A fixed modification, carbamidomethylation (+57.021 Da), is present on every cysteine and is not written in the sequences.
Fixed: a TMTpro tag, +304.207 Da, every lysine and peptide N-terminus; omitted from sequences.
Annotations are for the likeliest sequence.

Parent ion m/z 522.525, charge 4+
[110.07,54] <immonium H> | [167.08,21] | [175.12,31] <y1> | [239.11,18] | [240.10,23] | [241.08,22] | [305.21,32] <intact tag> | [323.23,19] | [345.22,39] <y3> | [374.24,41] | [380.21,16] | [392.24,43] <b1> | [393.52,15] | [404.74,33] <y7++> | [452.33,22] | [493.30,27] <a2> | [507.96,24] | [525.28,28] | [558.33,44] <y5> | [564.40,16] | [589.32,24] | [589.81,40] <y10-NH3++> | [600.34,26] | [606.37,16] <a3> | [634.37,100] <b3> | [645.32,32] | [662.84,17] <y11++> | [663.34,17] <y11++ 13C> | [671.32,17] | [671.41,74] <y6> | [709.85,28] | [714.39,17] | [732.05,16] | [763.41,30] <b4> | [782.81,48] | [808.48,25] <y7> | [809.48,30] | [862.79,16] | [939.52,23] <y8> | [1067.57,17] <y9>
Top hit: SELEEQQMHLNVGLR [near certain]
PTMs: only the fixed ones
Elemental formula: C82[13C]7H148N24[15N]2O29S
Intensity explained: 56%
Backbone bonds with an ion: 10 of 14
Protein: Cytoplasmic dynein 1 heavy chain 1 (DYNC1H1, Q14204)
Residues: 3192-3206
Taxon: Homo sapiens
Neutral mass: 2086.071 Da
Order taken from the database: E2-L3, E5-Q6, N11-V12, G13-L14

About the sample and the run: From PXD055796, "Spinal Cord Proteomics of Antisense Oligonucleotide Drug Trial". The origin of the sample is Homo sapiens. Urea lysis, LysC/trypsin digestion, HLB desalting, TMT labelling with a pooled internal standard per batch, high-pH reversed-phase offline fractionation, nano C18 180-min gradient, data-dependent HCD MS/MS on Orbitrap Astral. Sample conditions: run type: fraction series; material: spinal cord tissue; extract: high-pH reversed-phase peptide fraction; fraction: 58. Digestion: trypsin. Acquisition: HCD on Orbitrap Astral.